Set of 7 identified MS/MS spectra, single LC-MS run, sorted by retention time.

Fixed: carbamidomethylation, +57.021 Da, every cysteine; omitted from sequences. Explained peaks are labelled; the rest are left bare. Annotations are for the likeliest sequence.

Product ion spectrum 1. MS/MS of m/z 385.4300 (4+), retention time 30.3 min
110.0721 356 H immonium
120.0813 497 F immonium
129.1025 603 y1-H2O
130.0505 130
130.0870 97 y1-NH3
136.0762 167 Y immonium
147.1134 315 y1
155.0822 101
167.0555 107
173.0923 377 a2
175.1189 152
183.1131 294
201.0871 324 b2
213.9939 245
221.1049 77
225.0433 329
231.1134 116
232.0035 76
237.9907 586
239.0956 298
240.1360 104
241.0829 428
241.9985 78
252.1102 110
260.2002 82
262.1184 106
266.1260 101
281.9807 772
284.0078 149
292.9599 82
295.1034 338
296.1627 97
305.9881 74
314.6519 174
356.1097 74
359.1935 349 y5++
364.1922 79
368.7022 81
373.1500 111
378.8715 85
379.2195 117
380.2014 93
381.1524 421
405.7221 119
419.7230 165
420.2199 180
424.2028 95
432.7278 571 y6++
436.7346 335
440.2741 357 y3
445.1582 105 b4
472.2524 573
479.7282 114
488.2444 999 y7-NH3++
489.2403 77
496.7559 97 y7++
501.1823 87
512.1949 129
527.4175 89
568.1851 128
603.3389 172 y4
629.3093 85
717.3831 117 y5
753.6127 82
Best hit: AEEDTQFNYHRK selected as M+1
Chance of being right: 0.85
Not ruled out: AEEDTQ(deam)FNYHRK (confidence 0.05)

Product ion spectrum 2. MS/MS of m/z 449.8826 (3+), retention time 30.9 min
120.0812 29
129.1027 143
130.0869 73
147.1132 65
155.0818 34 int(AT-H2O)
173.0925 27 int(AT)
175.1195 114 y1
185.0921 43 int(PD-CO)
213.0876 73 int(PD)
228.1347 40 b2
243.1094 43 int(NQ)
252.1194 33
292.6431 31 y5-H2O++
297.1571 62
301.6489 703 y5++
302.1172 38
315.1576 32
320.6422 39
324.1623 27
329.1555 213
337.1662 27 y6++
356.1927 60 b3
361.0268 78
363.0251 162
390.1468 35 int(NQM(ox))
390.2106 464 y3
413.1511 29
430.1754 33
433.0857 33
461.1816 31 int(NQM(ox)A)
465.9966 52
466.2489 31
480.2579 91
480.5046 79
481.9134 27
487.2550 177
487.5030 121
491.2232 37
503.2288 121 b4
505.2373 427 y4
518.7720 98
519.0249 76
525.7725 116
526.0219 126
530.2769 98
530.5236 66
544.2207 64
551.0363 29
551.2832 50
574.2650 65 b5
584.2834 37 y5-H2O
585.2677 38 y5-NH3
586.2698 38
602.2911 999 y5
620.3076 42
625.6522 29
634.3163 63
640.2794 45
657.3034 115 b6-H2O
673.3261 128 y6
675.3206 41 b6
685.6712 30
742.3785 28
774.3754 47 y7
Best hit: INQM(ox)ATAPDSQR
Chance of being right: 0.99
Not ruled out: none

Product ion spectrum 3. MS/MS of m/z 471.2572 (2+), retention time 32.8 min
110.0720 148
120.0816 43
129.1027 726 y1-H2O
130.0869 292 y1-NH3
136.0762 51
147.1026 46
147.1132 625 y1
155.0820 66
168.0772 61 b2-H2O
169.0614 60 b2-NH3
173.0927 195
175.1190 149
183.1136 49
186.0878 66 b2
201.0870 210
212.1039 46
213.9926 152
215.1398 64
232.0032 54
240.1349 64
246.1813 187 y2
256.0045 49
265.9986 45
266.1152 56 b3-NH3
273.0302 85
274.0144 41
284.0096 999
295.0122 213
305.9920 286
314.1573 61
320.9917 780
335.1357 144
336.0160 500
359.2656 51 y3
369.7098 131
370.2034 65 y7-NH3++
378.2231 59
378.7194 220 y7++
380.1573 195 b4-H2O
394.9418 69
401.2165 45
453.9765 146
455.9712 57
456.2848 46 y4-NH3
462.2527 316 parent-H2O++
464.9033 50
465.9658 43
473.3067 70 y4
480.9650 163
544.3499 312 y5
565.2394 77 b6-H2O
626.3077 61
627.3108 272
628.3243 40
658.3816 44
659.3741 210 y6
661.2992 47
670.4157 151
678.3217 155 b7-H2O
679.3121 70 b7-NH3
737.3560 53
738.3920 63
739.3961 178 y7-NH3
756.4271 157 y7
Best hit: QGPN(deam)ANLVK
Chance of being right: 0.98
Not ruled out: none

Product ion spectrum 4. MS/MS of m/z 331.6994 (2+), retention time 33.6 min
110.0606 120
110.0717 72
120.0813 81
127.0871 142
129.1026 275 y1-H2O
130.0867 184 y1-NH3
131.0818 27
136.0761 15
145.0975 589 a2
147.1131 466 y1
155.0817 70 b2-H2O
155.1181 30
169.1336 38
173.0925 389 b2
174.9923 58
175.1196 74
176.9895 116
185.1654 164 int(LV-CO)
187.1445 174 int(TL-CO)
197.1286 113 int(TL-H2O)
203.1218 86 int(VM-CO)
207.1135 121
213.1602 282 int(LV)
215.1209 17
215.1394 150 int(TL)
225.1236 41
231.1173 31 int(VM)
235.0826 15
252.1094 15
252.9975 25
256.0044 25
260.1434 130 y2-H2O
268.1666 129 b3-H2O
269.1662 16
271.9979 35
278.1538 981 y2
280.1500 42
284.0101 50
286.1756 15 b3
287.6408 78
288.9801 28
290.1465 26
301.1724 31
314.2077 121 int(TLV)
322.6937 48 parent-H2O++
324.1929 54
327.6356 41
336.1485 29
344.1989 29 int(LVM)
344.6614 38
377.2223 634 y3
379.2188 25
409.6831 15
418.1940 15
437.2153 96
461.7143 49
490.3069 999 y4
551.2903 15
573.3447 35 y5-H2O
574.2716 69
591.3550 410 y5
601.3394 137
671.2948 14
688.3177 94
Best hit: ATLVMK
Chance of being right: 0.99
Not ruled out: none

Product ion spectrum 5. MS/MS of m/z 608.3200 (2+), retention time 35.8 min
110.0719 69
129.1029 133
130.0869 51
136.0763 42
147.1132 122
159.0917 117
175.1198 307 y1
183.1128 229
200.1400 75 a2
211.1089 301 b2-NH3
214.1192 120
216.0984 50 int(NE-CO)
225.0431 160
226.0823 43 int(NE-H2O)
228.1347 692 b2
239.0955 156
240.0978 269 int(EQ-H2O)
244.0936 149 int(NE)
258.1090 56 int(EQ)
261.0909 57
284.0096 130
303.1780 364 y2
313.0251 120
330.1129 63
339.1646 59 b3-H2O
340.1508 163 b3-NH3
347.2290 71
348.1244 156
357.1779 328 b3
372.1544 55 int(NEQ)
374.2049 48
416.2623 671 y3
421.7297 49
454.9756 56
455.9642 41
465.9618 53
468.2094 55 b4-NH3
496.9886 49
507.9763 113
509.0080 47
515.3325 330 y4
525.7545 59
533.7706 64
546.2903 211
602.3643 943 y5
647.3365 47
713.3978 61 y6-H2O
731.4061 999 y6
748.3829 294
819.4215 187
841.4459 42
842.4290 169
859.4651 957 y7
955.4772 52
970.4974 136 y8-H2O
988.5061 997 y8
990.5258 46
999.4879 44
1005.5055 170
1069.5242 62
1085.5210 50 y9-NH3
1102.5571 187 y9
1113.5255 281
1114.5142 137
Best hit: LNEQQ(deam)SVLQR
Chance of being right: 0.99
Not ruled out: none

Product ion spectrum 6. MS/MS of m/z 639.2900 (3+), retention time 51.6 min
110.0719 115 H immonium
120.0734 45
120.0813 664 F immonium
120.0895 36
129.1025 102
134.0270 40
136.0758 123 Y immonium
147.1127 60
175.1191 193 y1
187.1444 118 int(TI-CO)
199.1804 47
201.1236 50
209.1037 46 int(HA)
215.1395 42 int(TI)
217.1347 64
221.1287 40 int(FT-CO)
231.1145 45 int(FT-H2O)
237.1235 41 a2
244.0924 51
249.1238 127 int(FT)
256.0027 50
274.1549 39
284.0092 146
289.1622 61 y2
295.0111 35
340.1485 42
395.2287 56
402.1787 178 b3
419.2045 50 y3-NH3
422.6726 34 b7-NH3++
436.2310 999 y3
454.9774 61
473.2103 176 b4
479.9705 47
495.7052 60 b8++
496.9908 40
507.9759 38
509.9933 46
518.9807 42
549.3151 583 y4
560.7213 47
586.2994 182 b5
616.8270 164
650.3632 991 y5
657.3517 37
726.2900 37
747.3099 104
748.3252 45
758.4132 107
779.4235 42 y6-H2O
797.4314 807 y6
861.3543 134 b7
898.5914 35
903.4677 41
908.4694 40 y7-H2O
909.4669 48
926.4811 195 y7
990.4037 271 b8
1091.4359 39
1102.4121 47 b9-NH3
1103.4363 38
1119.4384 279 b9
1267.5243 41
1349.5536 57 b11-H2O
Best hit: TYHALCN(deam)EEFTIFNR
Chance of being right: 0.90
Not ruled out: none

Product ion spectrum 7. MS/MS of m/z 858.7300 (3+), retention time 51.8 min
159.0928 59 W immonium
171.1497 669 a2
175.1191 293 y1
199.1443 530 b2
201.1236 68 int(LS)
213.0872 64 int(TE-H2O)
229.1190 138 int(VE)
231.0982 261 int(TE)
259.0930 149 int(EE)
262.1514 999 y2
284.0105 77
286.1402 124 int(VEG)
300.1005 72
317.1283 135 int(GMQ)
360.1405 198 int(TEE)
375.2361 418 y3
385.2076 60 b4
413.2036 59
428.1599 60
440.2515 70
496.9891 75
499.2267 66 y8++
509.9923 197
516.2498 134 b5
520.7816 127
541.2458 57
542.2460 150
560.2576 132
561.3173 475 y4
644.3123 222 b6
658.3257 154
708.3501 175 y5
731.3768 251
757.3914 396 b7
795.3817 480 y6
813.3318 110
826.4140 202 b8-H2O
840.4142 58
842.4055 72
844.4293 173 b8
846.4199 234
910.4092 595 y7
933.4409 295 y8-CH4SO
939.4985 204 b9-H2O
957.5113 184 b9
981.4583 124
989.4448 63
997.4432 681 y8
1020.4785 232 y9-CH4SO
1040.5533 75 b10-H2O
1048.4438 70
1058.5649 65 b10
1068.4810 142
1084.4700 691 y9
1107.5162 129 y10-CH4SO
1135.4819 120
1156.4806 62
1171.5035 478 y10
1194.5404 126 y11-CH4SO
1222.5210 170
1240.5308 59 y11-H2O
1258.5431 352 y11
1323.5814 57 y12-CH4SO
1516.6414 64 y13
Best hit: VVEGMQLSLTEESSSSDSM(ox)WLSR
Chance of being right: 0.99
Not ruled out: none

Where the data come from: Origin (species): Homo sapiens. Protease used: trypsin. The data were collected using HCD fragmentation.